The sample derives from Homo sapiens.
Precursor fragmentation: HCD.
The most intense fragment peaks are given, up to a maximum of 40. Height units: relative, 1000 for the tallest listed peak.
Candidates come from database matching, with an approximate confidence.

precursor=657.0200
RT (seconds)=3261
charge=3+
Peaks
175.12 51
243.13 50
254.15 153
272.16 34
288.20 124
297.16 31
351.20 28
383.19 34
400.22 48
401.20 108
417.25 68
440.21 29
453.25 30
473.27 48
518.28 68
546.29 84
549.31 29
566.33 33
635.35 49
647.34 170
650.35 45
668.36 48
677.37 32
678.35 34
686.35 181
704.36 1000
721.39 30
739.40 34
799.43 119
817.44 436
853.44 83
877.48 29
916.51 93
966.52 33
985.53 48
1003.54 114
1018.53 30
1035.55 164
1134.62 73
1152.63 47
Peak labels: 175.12 y1 +R | 288.20 y2 +L | 417.25 y3 +E | 546.29 y4 +E | 647.34 y5 +T | 704.36 y6 +G | 817.44 y7 +L | 916.51 y8 +V | 1003.54 y9 +S | 272.16 b3 +ASI | 401.20 b4 +E | 668.36 b7 +GPI | 739.40 b8 +A | 853.44 b9 +N | 966.52 b10 +L | 1152.63 b12 +SV | 400.22 y3-NH3 | 686.35 y6-H2O | 799.43 y7-H2O | 985.53 y9-H2O | 254.15 b3-H2O | 383.19 b4-H2O | 440.21 b5-H2O | 650.35 b7-H2O | 721.39 b8-H2O | 1035.55 b11-H2O | 1134.62 b12-H2O | 243.13 internal-IE
First choice: ASIEGPIANLSVLGTEELR
Posterior probability: 0.90
Also possible: none in contention
Elemental formula: C85H145N23O30
Monoisotopic mass: 1968.0528 Da
Mass error: -7.4 ppm
Protein's organism: Homo sapiens
Observed mass: 1968.038 Da
Residues whose order the peaks leave open: A1-I3, G5-I7